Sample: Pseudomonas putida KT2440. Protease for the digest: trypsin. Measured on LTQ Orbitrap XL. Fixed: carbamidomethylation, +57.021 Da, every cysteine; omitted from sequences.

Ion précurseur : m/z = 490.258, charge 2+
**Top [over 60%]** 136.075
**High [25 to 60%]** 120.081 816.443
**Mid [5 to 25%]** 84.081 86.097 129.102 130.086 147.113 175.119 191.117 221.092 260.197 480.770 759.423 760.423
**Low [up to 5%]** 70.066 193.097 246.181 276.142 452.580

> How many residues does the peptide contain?
A total of 8 residues.

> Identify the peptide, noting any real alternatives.
YGEQEILK
Confidence in the match: confident, 98%

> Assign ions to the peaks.
m/z 136.075: immonium Y
m/z 816.443: y7
m/z 147.113: y1
m/z 86.097: immonium L/I
m/z 129.102: y1-18
m/z 221.092: b2
m/z 759.423: y6
m/z 260.197: y2
m/z 84.081: immonium K-17
m/z 130.086: y1-17
m/z 193.097: a2

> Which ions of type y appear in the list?
y1, y2, y6 and y7.

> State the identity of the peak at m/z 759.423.
m/z 759.423, ion y6, the last 6 residues (EQEILK), charge 1+.